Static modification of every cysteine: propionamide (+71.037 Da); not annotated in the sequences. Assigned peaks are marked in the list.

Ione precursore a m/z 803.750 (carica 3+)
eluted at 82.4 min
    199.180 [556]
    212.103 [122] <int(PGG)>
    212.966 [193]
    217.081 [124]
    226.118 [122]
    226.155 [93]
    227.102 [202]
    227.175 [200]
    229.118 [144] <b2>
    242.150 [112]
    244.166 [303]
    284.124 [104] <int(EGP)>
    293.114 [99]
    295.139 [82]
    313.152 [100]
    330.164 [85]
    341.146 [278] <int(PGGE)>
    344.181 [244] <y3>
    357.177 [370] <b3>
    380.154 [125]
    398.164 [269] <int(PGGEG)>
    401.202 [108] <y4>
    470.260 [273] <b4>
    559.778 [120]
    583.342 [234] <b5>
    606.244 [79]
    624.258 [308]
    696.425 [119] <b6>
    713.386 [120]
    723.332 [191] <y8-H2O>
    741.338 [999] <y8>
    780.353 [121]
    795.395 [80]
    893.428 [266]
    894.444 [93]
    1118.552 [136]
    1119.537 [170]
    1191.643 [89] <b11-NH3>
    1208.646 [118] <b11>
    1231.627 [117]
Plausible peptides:
#1 LDQILLNGNNITM[Oxidation]LVPGGEGPEV: 0.90
Matched intensity: 48%
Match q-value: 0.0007
Protein match: U6 snRNA-associated Sm-like protein LSm5 (LSM5, Q2HJH0)
Location: 69-91
Observed mass: 2408.228 Da
Residues whose order the peaks leave open: L1-D2, N7-I11, T12-V15, P16-E19, P21-V23

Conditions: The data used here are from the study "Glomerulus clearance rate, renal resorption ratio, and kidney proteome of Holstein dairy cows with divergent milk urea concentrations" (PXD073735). The sample was taken from Bos taurus. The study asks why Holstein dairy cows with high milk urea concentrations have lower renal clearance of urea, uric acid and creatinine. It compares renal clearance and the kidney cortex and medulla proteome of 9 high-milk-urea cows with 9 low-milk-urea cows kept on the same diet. Conditions of this sample: strain: German Holstein; material: kidney cortex and medulla; medium: total mixed ration, 15% crude protein. Proteolytic enzyme: trypsin. For these measurements the instrument was Q Exactive HF.